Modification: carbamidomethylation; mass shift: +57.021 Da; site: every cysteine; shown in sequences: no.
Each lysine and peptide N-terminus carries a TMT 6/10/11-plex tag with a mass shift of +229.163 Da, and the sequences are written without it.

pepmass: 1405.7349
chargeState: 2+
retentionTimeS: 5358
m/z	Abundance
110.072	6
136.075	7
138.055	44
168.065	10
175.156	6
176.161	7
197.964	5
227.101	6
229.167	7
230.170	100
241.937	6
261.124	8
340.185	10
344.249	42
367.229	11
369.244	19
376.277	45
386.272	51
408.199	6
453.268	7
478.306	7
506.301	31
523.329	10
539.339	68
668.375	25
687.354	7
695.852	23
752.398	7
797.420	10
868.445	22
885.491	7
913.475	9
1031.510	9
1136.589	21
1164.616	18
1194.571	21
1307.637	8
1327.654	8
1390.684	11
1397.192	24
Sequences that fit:
1. RHPYFYAPELLYYAEEYK (near certain)
Modifications: only the fixed ones
Elemental formula: C131[13C]8H194N26[15N]2O34
Bond coverage: 12 of 17
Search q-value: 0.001
Protein: Albumin (ALB, P49064)
Location: 169-186
Order taken from the database: P3-A7, P8-E9
What each peak is: 230.170 is tag ion, 539.339 is y2, 386.272 is b1, 376.277 is y1, 506.301 is b2-NH3, 668.375 is y3, 1397.192 is precursor-NH3++, 695.852 is b9++, 868.445 is y5, 1136.589 is b16++, 1194.571 is y7, 1164.616 is b7, 1390.684 is b9, 523.329 is b2, 797.420 is y4, 340.185 is internal PEL, 1031.510 is y6, 913.475 is b5-NH3, 261.124 is internal PY, 752.398 is b10++, 453.268 is internal PELL, 136.075 is Imm-Y, 687.354 is b9-NH3++, 227.101 is internal PE, 110.072 is Imm-H

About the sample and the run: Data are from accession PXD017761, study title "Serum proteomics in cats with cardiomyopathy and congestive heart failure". The sample analysed here came from Felis catus. Conditions of this sample: material: serum. Enzyme: trypsin. Instrument: Q Exactive.